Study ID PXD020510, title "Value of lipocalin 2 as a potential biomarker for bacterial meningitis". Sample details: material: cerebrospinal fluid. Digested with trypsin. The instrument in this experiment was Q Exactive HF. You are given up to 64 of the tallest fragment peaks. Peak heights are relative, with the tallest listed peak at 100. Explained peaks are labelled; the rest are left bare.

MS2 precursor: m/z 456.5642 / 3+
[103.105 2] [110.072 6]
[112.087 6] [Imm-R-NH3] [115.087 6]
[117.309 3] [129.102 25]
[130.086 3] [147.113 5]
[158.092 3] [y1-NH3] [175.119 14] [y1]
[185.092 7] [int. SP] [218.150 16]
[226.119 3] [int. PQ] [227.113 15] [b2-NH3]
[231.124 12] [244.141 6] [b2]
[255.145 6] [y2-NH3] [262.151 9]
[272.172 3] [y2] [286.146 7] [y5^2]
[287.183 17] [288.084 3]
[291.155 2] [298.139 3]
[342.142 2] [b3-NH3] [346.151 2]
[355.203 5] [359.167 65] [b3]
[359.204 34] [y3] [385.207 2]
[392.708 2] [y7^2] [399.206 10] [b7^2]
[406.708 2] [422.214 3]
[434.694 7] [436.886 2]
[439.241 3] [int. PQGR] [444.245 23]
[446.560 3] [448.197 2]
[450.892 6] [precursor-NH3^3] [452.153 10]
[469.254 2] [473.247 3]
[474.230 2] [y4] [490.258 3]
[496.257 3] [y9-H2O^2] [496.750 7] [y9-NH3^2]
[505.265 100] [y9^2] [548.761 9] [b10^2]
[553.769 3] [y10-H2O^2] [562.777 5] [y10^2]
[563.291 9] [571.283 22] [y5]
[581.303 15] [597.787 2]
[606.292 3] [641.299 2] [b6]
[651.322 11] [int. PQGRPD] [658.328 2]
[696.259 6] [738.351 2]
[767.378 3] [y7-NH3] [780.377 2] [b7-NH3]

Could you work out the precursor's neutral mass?
Evaluating 3 × (m/z − 1.00728) gives 1366.671 Da.

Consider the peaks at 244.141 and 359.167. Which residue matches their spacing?
For a gap of 115.026, the match is aspartate (D), with residue mass 115.027.

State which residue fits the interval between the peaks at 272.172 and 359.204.
It works out to 87.032, which fits serine (S) (residue mass 87.032).

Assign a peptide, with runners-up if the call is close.
SRDPQGRPDSPR
How sure: very strong

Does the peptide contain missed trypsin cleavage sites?
Missed after R2; count 1.

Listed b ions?
b2, b3, b6, b7 and b10.

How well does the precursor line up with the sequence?
By calculation the m/z is 456.5640, which means an error of +0.4 ppm.